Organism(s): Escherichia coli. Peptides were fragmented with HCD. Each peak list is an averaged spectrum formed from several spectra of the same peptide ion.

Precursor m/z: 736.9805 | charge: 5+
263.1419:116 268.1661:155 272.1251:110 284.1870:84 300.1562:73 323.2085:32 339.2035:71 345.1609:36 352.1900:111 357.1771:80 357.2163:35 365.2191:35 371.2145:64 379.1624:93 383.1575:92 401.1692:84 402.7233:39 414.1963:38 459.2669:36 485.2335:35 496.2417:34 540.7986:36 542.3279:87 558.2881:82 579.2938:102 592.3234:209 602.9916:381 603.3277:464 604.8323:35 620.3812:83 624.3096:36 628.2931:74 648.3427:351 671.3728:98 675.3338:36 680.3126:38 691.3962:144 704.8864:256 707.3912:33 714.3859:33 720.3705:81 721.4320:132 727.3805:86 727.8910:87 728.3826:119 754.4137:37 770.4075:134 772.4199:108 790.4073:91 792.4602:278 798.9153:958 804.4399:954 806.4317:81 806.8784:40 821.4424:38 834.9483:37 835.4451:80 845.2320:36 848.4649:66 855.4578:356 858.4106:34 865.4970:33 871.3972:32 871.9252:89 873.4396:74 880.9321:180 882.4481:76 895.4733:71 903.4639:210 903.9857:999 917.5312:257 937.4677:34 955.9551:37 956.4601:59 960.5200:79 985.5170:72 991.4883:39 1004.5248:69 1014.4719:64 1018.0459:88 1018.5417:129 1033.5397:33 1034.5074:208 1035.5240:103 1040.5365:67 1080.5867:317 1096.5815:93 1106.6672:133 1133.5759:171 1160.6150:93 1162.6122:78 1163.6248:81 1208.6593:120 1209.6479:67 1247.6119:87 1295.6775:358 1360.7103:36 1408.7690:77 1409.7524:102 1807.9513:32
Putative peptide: IKNSVETMMVN[Deamidated]LEGVDIPLGMISQYLPKQFER
Confidence: 0.99
Formula: C163H266N40O50S3 | Calculated mass: 3679.8664 Da | Matched intensity: 68% | Cleavages seen: 21 of 31 | Protein: D-tagatose-1,6-bisphosphate aldolase subunit GatZ (gatZ, P0C8J8) | Protein positions: 358-389 | Protein's organism: Escherichia coli | Residues whose order the peaks leave open: I1-V5, N11-L12, E13-V15, Q29-R32
Peak assignments: 268.1661 is int(PLG) | 272.1251 is int(GVD) | 300.1562 is int(LEG) | 339.2035 is b3-NH3 | 379.1624 is int(SQY) | 401.1692 is int(EGVD) | 402.7233 is y6^2 | 459.2669 is y7^2 | 540.7986 is y8^2 | 542.3279 is b5 | 558.2881 is b10-H2O^2 | 579.2938 is y4 | 602.9916 is y15^3 | 603.3277 is y15^3 13C | 604.8323 is y9^2 | 648.3427 is y10^2 | 671.3728 is b6 | 704.8864 is y11^2 | 707.3912 is y5 | 754.4137 is b7-H2O | 770.4075 is y12^2 | 772.4199 is b7 | 790.4073 is y13-NH3^2 | 798.9153 is y13^2 | 804.4399 is y6 | 855.4578 is y14^2 | 895.4733 is y15-NH3^2 | 903.4639 is b8 | 903.9857 is y15^2 | 917.5312 is y7 | 960.5200 is y16^2 | 1018.0459 is y17^2 | 1018.5417 is y17^2 13C | 1034.5074 is b9 | 1035.5240 is b9 13C | 1080.5867 is y8 | 1133.5759 is b10 | 1160.6150 is y20^2 | 1208.6593 is y9 | 1209.6479 is y9 13C | 1295.6775 is y10 | 1408.7690 is y11 | 1409.7524 is y11 13C